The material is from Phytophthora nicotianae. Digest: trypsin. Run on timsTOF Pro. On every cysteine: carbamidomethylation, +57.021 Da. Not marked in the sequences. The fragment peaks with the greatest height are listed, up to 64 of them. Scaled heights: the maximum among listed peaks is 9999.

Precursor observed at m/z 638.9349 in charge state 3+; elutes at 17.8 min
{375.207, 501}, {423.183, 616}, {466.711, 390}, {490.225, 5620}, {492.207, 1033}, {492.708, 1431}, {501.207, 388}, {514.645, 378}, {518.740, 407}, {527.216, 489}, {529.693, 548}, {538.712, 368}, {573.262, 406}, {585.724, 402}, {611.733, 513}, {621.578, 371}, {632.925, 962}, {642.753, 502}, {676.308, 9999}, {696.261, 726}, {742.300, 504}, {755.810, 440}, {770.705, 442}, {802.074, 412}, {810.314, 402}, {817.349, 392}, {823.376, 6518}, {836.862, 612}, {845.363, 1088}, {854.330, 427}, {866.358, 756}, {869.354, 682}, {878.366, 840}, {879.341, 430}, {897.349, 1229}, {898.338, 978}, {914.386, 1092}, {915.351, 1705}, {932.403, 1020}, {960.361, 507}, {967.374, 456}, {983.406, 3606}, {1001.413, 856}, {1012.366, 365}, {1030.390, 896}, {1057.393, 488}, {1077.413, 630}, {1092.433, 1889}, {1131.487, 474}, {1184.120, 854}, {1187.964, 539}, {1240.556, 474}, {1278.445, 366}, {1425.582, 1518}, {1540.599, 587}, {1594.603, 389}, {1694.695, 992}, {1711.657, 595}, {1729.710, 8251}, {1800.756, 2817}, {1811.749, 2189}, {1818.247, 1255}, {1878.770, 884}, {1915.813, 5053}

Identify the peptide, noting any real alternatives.
NAGYHTNSSCFWDAER
Est. probability: 99%

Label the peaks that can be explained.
{"676.308": "y5", "1729.710": "y14", "823.376": "y6", "490.225": "y4", "983.406": "y7", "1800.756": "y15", "1092.433": "b10", "915.351": "b9-17", "1425.582": "b12", "914.386": "b9-18", "845.363": "b8", "492.207": "y7(2+)", "932.403": "b9", "632.925": "precursor-18(3+)", "423.183": "b8(2+)", "836.862": "y13(2+)", "1540.599": "b13", "611.733": "b11-17(2+)", "375.207": "y3", "527.216": "y8-17(2+)", "1594.603": "b14-17"}

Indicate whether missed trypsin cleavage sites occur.
No.

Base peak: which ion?
The ion y5 gives the peak at m/z 676.308; it corresponds to the last 5 residues (WDAER), charge 1+.